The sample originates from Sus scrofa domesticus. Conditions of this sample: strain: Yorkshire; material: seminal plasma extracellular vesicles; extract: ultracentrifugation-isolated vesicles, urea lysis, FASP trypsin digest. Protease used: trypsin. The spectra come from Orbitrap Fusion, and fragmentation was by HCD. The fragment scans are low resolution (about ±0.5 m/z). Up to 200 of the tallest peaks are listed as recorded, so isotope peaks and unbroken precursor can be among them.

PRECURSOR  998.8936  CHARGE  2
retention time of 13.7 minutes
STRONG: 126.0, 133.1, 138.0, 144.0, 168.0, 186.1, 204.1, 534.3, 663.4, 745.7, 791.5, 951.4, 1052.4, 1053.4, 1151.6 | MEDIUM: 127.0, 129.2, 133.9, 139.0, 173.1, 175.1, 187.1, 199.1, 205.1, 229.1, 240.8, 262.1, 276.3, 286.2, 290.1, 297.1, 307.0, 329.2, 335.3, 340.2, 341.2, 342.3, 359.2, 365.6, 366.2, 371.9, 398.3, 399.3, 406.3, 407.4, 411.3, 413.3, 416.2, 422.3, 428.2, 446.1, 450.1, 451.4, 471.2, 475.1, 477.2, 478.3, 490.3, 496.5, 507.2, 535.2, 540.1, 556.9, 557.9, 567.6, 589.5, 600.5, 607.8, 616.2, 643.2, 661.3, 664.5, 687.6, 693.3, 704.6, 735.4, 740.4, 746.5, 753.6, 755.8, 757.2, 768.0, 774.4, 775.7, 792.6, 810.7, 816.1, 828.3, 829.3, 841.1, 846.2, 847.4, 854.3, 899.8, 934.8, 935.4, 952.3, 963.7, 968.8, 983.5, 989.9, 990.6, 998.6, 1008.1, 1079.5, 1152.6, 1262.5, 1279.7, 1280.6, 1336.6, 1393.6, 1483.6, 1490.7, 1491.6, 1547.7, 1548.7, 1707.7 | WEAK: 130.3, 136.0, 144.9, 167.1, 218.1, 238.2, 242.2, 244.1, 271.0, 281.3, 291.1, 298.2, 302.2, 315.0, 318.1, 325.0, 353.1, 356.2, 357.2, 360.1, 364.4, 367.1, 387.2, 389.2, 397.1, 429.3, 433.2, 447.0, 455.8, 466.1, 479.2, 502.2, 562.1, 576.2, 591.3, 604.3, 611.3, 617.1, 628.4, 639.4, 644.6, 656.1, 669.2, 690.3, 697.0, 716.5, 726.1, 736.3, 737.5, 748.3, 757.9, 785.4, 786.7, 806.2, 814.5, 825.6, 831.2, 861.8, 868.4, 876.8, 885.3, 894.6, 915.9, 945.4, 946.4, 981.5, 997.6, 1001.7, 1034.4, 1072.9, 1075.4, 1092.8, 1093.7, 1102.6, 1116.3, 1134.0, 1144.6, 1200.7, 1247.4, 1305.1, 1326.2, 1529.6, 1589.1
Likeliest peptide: C[Carbamidomethyl]EC[Carbamidomethyl]GPGGQVTC[Carbamidomethyl]QEGAAC[Carbamidomethyl]R
Estimated probability: 99%
Theoretical neutral mass: 1995.7656 Da | Precursor error: +3.6 ppm | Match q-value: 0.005 | Neutral mass: 1995.773 Da
Interpreted peaks: a1 133.1, y1 175.1, a2 262.1, b2 290.1, y2-17 318.1, y2 335.3, y3-17 389.2, y3 406.3, y3 M+1 407.4, a3 422.3, b3 450.1, y4 477.2, b4 507.2, y5 534.3, a5 576.2, b5 604.3, b6-18 643.2, b6 661.3, y6 663.4, y6 M+1 664.5, a7 690.3, y14^2 745.7, y7-17 or y15^2 774.4, y7 791.5, y7 M+1 792.6, b8-18 828.3, b8 846.2, b8 M+1 847.4, b9 945.4, y8 951.4, y8 M+1 952.3, parent-18^2 989.9, y9 1052.4, y9 M+1 1053.4, y10 1151.6, y10 M+1 1152.6, y11 1279.7, y12 1336.6, y13 1393.6, y14 1490.7, y15 1547.7, y16 1707.7